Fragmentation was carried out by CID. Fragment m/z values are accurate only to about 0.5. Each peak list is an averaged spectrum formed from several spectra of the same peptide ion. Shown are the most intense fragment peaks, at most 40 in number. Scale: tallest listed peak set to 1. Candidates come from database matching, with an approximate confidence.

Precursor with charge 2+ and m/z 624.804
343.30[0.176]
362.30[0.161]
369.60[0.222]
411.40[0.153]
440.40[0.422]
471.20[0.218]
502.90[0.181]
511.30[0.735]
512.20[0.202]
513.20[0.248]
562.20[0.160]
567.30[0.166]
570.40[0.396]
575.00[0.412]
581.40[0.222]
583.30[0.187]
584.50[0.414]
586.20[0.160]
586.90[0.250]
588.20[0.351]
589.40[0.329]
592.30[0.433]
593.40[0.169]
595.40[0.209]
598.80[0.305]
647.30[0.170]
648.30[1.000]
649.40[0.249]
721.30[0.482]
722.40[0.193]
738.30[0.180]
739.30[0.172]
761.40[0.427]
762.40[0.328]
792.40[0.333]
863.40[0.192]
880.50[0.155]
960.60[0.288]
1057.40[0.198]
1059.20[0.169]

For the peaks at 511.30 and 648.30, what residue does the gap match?
The difference is 137.00, which corresponds to histidine (H), residue mass 137.06.

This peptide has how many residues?
Length: 11 residues.

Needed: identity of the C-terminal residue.
Residue: arginine (R).

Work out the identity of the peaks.
440.40 (y4), 511.30 (y5 +A), 648.30 (y6 +H), 761.40 (y7 +L), 960.60 (y9 +AQ), 738.30 (b6), 880.50 (b8 +AA), 343.30 (b3-NH3), 471.20 (b4-NH3), 583.30 (b5-H2O), 863.40 (b8-NH3), 1057.40 (b10-NH3), 512.20 (y5 iso1), 649.40 (y6 iso1)

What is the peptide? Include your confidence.
#1 QC[Carbamidomethyl]AQLHAAGHR [99%]